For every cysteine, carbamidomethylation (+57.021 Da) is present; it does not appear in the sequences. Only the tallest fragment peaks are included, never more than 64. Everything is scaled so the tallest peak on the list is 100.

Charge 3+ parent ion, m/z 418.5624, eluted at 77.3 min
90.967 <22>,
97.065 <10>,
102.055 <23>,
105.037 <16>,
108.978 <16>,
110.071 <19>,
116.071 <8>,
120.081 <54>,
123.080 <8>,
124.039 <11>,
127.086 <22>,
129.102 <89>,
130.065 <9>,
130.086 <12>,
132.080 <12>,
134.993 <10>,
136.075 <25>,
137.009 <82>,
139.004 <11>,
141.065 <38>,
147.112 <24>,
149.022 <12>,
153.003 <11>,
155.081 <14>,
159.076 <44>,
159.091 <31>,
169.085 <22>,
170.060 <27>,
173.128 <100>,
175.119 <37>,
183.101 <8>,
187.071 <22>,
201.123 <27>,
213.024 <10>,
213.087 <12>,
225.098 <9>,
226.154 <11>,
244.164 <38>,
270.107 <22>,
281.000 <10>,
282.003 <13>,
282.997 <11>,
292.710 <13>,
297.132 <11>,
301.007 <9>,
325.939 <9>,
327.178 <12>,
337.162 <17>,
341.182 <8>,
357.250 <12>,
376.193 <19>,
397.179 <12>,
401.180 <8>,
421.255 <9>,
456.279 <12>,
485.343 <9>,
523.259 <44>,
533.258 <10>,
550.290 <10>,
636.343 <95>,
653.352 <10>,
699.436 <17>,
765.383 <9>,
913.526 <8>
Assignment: GEGPDVDVKLPK - 90%
Mass error: -0.8 ppm | Matched intensity: 23% | Measured neutral mass: 1252.665 Da | Residues the ladder does not order: G1-E2, G3-P4, D5-V6
Peak labels: 102.055 [imm E], 129.102 [y1-H2O], 130.086 [y1-NH3], 147.112 [y1], 159.076 [a2], 187.071 [b2], 226.154 [y2-H2O], 244.164 [y2], 292.710 [y5^2+], 357.250 [y3], 485.343 [y4], 699.436 [y6], 913.526 [y8]

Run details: The study covers Macaca mulatta and Rattus norvegicus. Experimental condition: material: dorsolateral prefrontal cortex; time: 25.3 years of age; age group: aged; extract: heat-stable fraction, total lysate (unenriched). Digestion protease: trypsin. The mass spectrometer was Q Exactive.